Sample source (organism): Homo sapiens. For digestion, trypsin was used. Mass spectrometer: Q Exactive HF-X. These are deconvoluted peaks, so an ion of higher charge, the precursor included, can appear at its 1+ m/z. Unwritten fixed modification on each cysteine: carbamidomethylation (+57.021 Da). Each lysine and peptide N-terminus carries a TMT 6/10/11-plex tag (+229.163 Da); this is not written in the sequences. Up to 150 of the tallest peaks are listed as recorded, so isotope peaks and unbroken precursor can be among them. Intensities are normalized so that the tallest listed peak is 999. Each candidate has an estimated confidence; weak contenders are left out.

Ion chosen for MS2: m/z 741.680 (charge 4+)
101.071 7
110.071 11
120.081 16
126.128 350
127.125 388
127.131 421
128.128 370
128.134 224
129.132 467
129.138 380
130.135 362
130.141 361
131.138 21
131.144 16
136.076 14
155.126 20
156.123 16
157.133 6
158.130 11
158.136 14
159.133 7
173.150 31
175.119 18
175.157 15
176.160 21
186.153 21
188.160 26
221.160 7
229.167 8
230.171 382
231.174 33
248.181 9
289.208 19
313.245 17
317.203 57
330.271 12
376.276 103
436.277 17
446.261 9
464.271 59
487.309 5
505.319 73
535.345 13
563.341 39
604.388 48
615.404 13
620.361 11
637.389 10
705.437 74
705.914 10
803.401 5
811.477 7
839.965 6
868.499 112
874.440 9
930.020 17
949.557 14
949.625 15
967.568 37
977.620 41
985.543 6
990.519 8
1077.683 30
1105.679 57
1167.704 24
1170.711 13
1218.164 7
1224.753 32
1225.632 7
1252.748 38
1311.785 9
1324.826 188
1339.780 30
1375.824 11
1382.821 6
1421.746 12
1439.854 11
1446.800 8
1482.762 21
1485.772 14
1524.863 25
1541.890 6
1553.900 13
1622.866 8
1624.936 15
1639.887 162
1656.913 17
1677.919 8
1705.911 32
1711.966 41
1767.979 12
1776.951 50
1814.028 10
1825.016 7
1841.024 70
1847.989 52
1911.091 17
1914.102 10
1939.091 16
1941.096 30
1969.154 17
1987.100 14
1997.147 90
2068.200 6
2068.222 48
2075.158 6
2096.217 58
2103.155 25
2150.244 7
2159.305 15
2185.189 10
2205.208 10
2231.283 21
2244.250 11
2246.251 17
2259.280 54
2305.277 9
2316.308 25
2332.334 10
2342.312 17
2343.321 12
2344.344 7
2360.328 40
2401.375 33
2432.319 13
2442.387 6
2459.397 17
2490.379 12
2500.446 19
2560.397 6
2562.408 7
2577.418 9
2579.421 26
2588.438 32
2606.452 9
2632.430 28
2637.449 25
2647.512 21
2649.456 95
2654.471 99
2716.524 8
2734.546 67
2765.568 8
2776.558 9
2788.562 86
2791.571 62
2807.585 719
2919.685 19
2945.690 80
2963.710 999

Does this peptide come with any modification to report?
Negative.

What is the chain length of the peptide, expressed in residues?
It has 18 residues.

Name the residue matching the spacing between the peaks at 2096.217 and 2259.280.
Between the peaks lies a gap of 163.063, matching tyrosine (Y), for which the residue mass is 163.063.

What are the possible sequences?
* SFVGKQFSANDKVYTVEK (0.99)

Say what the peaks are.
376.276 → y1
505.319 → y2
604.388 → y3
705.437 → y4
868.499 → y5
967.568 → y6
1324.826 → y7
1439.854 → y8
1553.900 → y9
1624.936 → y10
1711.966 → y11
930.020 → y12^2
1987.100 → y13
2401.375 → y15
2500.446 → y16
2647.512 → y17
317.203 → b1
464.271 → b2
563.341 → b3
620.361 → b4
977.620 → b5
1105.679 → b6
1252.748 → b7
1339.780 → b8
705.914 → b9^2
1524.863 → b10
1639.887 → b11
1997.147 → b12
2096.217 → b13
2259.280 → b14
2360.328 → b15
2459.397 → b16
2588.438 → b17
487.309 → y2-18
949.557 → y6-18
1841.024 → y12-18
985.543 → y13-17^2
446.261 → b2-18
1622.866 → b11-17
2342.312 → b15-18
2442.387 → b16-17
289.208 → a1
436.277 → a2
535.345 → a3
949.625 → a5
1077.683 → a6
1224.753 → a7
1311.785 → a8
1969.154 → a12
2068.222 → a13
2231.283 → a14
2332.334 → a15
2963.710 → prec
101.071 → immonium Q
120.081 → immonium F
136.076 → immonium Y
230.171 → tag ion
126.128 → reporter
127.125 → reporter
127.131 → reporter
128.128 → reporter
128.134 → reporter
129.132 → reporter
129.138 → reporter
130.135 → reporter
130.141 → reporter
131.138 → reporter
131.144 → reporter
231.174 → tag ion isotope
2343.321 → b15-18 isotope
2344.344 → b15-18 2nd isotope

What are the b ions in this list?
b1, b2, b3, b4, b5, b6, b7, b8, b9, b10, b11, b12, b13, b14, b15, b16 and b17.

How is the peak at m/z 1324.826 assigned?
The signal at m/z 1324.826 corresponds to y7, namely the last 7 residues (KVYTVEK), charge 1+.

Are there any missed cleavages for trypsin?
Missed after K5 and K12; count 2.